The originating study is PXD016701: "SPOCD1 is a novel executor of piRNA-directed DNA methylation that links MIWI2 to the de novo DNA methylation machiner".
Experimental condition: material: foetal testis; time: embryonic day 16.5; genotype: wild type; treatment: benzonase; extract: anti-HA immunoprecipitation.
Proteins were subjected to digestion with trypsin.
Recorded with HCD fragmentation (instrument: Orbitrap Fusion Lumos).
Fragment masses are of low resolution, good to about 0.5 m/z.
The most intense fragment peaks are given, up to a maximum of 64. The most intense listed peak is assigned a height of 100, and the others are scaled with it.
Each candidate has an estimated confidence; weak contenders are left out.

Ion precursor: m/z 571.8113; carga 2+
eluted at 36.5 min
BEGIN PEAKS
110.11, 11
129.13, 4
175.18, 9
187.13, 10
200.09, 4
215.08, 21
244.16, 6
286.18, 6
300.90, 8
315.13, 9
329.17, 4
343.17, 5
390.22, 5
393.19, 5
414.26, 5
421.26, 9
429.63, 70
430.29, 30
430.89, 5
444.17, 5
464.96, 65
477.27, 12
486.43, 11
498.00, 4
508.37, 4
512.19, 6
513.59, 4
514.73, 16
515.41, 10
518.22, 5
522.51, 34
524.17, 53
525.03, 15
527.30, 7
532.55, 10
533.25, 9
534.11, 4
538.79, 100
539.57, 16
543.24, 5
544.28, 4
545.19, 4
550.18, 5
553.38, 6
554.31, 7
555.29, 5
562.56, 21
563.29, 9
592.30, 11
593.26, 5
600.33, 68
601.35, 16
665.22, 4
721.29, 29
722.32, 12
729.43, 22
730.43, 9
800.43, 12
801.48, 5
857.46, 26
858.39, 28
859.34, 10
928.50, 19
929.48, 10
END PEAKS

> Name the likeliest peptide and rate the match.
VDAGAEPISKR
Chance of being right: 99%
Next best: none in contention

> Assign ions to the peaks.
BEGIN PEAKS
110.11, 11 [n/a]
129.13, 4 [n/a]
175.18, 9 [y1]
187.13, 10 [a2]
200.09, 4 [n/a]
215.08, 21 [b2]
244.16, 6 [n/a]
286.18, 6 [n/a]
300.90, 8 [y5^2+]
315.13, 9 [a4]
329.17, 4 [n/a]
343.17, 5 [b4]
390.22, 5 [y3]
393.19, 5 [n/a]
414.26, 5 [b5]
421.26, 9 [n/a]
429.63, 70 [y8^2+]
430.29, 30 [n/a]
430.89, 5 [n/a]
444.17, 5 [n/a]
464.96, 65 [y9^2+]
477.27, 12 [n/a]
486.43, 11 [n/a]
498.00, 4 [n/a]
508.37, 4 [n/a]
512.19, 6 [n/a]
513.59, 4 [n/a]
514.73, 16 [n/a]
515.41, 10 [n/a]
518.22, 5 [n/a]
522.51, 34 [y10^2+]
524.17, 53 [n/a]
525.03, 15 [n/a]
527.30, 7 [n/a]
532.55, 10 [n/a]
533.25, 9 [n/a]
534.11, 4 [n/a]
538.79, 100 [n/a]
539.57, 16 [n/a]
543.24, 5 [b6]
544.28, 4 [n/a]
545.19, 4 [n/a]
550.18, 5 [n/a]
553.38, 6 [n/a]
554.31, 7 [n/a]
555.29, 5 [n/a]
562.56, 21 [n/a]
563.29, 9 [n/a]
592.30, 11 [n/a]
593.26, 5 [n/a]
600.33, 68 [y5]
601.35, 16 [y5 M+1]
665.22, 4 [n/a]
721.29, 29 [n/a]
722.32, 12 [n/a]
729.43, 22 [y6]
730.43, 9 [y6 M+1]
800.43, 12 [y7]
801.48, 5 [y7 M+1]
857.46, 26 [y8]
858.39, 28 [n/a]
859.34, 10 [n/a]
928.50, 19 [y9]
929.48, 10 [y9 M+1]
END PEAKS

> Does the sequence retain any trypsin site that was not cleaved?
1, located after K10.

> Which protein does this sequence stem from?
tRNA methyltransferase 10 homolog A (Trmt10a, Q8C1Z8), residues 33 to 43.

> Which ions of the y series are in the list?
y1, y3, y5, y6, y7, y8, y9 and y10.